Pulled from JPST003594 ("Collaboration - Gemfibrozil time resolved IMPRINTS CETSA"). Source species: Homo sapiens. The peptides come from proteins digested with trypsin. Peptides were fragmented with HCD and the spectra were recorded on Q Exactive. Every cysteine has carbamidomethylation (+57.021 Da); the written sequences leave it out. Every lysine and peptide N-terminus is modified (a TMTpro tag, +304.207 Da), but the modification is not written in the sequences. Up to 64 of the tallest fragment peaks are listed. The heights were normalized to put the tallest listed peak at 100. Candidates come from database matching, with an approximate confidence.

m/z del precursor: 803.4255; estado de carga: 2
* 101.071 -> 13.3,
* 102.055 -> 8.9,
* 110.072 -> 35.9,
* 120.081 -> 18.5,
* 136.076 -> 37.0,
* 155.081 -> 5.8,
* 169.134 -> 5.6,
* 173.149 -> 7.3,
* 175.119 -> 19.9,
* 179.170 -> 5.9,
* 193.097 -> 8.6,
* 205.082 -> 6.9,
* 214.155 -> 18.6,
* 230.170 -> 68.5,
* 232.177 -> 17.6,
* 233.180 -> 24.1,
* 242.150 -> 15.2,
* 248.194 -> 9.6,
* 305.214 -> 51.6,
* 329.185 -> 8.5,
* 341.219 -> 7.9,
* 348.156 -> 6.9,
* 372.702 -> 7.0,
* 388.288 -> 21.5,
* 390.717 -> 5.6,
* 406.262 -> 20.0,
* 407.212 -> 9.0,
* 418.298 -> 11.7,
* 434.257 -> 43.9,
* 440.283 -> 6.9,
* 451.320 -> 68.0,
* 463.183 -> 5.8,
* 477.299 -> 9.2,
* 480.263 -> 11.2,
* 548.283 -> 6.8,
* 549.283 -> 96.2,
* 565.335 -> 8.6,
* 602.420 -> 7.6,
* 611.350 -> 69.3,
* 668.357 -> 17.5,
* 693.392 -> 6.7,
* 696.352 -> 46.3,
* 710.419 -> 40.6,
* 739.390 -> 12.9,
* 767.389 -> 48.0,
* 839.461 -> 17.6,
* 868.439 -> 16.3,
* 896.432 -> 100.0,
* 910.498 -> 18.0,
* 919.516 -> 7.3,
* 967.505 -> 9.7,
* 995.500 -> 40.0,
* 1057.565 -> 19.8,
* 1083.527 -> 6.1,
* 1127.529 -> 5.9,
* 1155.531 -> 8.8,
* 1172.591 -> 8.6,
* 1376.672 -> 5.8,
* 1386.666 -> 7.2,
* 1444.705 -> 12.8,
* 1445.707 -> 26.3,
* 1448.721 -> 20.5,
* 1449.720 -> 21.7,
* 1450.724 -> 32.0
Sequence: EDFAEVCK
ID confidence: very strong, 99%
Elemental formula: C58[13C]14H114N12[15N]4O22S; Theoretical neutral mass: 1604.8365 Da; Precursor error: -0.1 ppm; Backbone bonds with an ion: 7 of 7; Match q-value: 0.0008; Protein match: Multiple myeloma tumor-associated protein 2 (MMTAG2, Q9BU76); Taxon: Homo sapiens; Order not fixed by the main ion series: none
Labelled peaks: E immonium (102.055), F immonium (120.081), tag ion (305.214), FAE internal (348.156), a1 (406.262), b1 (434.257), y1 (451.320), DFAE internal (463.183), b2 (549.283), y2 (611.350), a3 (668.357), y3-NH3 (693.392), b3 (696.352), y3 (710.419), a4 (739.390), b4 (767.389), y4 (839.461), a5 (868.439), b5 (896.432), y5 (910.498), a6 (967.505), b6 (995.500), y6 (1057.565), a7 (1127.529), b7 (1155.531), y7 (1172.591)